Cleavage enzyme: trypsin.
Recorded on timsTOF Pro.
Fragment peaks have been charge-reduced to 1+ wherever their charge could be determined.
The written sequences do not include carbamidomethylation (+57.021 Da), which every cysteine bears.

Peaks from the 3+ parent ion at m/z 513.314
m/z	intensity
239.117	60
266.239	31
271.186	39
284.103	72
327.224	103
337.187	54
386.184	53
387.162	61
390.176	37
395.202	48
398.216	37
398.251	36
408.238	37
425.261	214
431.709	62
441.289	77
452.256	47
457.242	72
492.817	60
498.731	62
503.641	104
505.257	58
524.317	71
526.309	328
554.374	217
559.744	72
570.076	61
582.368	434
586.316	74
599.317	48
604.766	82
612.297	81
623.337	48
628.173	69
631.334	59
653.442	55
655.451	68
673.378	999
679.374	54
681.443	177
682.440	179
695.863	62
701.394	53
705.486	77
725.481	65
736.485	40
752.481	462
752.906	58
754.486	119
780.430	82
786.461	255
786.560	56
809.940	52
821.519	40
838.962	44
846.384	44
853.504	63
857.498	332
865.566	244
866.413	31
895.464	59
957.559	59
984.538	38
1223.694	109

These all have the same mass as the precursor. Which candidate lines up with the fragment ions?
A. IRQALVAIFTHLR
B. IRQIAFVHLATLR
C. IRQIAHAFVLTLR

A, sequence IRQALVAIFTHLR.

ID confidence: very high
Fragment ions:
int. FTH: 386.184
b3: 398.251
y3-17: 408.238
y3: 425.261
b4-17: 452.256
y4: 526.309
a5: 554.374
b5: 582.368
a6: 653.442
y5: 673.378
b6: 681.443
b7: 752.481
y6: 786.461
y7: 857.498
b8: 865.566